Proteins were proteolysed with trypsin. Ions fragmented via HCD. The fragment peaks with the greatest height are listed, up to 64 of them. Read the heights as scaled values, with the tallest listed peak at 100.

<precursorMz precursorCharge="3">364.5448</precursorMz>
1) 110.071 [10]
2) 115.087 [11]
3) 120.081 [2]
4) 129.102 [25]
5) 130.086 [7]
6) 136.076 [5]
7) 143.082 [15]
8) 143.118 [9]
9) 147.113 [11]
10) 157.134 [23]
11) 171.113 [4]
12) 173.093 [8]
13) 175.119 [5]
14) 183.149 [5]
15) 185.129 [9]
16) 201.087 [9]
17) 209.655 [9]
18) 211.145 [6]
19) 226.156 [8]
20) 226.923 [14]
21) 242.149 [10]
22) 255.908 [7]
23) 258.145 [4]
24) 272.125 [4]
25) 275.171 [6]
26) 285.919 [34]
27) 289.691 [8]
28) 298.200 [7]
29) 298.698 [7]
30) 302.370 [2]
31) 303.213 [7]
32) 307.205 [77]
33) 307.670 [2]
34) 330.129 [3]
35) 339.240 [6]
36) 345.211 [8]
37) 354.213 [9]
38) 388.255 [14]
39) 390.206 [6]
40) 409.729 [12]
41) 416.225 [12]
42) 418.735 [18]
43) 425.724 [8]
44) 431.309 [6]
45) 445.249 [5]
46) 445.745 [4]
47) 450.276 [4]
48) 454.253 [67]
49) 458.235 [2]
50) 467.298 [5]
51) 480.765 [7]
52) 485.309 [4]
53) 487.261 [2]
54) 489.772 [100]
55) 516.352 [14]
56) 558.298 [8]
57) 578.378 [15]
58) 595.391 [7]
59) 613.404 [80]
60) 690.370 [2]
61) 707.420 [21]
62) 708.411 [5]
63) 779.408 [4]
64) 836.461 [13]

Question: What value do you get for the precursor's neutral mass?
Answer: Using (m/z − 1.00728) × 3, the mass is 1090.613 Da.

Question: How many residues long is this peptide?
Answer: Residues: 9.

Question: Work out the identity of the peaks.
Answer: 147.113 -> y1 | 303.213 -> y2 | 431.309 -> y3 | 578.378 -> y4 | 289.691 -> y4²⁺ | 707.420 -> y5 | 354.213 -> y5²⁺ | 836.461 -> y6 | 418.735 -> y6²⁺ | 454.253 -> y7²⁺ | 489.772 -> y8²⁺ | 185.129 -> b2 | 129.102 -> y1-H2O | 130.086 -> y1-NH3 | 345.211 -> y5-H2O²⁺ | 409.729 -> y6-H2O²⁺ | 445.249 -> y7-H2O²⁺ | 445.745 -> y7-NH3²⁺ | 480.765 -> y8-H2O²⁺ | 157.134 -> a2 | 115.087 -> internal AA-CO | 143.082 -> internal AA | 173.093 -> internal AE-CO | 201.087 -> internal AE | 272.125 -> internal AAE | 330.129 -> internal AEE | 120.081 -> immonium F

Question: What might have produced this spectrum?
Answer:
1. LAAEEFKRK: confident

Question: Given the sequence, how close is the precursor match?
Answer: With a calculated m/z of 364.5451, the error comes to -0.8 ppm.

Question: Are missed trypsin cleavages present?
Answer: The count is 2, after K7 and R8.

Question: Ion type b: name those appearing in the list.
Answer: b2.

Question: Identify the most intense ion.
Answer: You are looking at y8²⁺ at m/z 489.772, which corresponds to the last 8 residues (AAEEFKRK), charge 2+.